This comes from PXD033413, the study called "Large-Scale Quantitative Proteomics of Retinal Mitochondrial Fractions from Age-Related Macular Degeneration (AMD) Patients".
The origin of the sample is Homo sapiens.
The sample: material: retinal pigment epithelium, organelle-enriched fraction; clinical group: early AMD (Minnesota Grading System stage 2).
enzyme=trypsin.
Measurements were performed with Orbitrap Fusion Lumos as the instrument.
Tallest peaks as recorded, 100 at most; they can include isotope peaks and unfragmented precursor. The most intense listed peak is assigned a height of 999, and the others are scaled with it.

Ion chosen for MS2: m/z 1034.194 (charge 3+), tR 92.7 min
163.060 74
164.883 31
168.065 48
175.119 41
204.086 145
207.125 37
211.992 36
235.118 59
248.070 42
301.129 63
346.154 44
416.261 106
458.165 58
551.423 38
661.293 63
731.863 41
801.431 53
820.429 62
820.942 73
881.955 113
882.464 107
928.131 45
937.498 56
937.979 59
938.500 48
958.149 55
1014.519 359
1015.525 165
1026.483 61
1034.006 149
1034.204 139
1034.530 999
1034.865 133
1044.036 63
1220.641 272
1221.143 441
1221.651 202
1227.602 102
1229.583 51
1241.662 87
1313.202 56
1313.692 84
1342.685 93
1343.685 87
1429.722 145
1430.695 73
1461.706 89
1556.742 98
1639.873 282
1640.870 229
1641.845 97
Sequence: LDSC(+57.02)GKPGELGLPHPLSTGGLPVASEDGALR (confidence 0.90)
Monoisotopic mass: 3099.5659 Da
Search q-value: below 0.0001
Order not fixed by the main ion series: L1-C4, G5-K6, P7-L12, P13-H14, P15-L16, G19-L21, P22-D27, G28-L30
Peak labels:
175.119 y1
416.261 y4
1014.519 y10
1241.662 y13
1342.685 y14
1429.722 y15
1639.873 y17
820.429 y17^2
937.498 y19^2
1220.641 y25^2
1313.202 y27^2
661.293 b6
1227.602 b12
1461.706 b14
1044.036 b21^2
458.165 b4-H2O
207.125 int PH-CO
235.118 int PH
248.070 int SC(+57.02)
346.154 int C(+57.02)GK
1015.525 y10 isotope
1221.143 y25^2 isotope
1221.651 y25^2 2nd isotope
1313.692 y27^2 isotope
1343.685 y14 isotope
1640.870 y17 isotope